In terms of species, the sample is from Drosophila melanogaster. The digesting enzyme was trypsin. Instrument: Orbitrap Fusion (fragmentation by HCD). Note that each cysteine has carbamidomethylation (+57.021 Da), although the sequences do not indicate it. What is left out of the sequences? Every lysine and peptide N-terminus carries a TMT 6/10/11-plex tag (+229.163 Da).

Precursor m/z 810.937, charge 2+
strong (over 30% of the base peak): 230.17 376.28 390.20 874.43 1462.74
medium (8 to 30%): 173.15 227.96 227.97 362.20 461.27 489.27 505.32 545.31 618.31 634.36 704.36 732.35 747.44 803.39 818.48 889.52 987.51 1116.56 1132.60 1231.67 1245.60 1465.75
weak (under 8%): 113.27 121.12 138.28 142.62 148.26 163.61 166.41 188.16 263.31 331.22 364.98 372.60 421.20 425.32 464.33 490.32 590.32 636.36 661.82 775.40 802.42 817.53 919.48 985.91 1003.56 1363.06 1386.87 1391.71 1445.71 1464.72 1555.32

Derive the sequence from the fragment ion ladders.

The precursor has m/z 810.937 and charge 2+, which gives a neutral mass of 1619.859 Da.

y ions, from the C-terminus, starting at water plus a proton (19.018):
y1 376.28: +357.26 = K(+229.16)
y2 505.32: +129.04 = E
y3 634.36: +129.04 = E
y4 747.44: +113.08 = L/I
y5 818.48: +71.04 = A
y6 889.52: +71.04 = A
y7 1003.56: +114.04 = N
y8 1132.60: +129.04 = E
y9 1231.67: +99.07 = V
From the last y ion to the intact peptide (MH+): 389.20 = C(+57.02) with the terminal +229.16

Beginning at a proton (1.007), read the b ions from the N-terminus:
b1 390.20: +389.19 = C(+57.02) with the terminal +229.16
b2 489.27: +99.07 = V
b3 618.31: +129.04 = E
b4 732.35: +114.04 = N
b5 803.39: +71.04 = A
b6 874.43: +71.04 = A
b7 987.51: +113.08 = L/I
b8 1116.56: +129.05 = E
b9 1245.60: +129.04 = E
Gap between the last b ion and the whole peptide (MH+, less water): 357.26 = K(+229.16)

CVENAALEEK is the matched peptide, and its calculated mass is 1619.859 Da. Telling L from I takes more than these masses.

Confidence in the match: confident
Peak labels: y1+ (376.28), y2+ (505.32), y3+ (634.36), y4+ (747.44), y5+ (818.48), y6+ (889.52), y7+ (1003.56), y8+ (1132.60), y9+ (1231.67), b1+ (390.20), b2+ (489.27), b3+ (618.31), b4+ (732.35), b5+ (803.39), b6+ (874.43), b7+ (987.51), b8+ (1116.56), b9+ (1245.60), a1+ (362.20), a2+ (461.27), a3+ (590.32), a4+ (704.36), a5+ (775.40), parent-NH3++ (802.42), tag ion (230.17)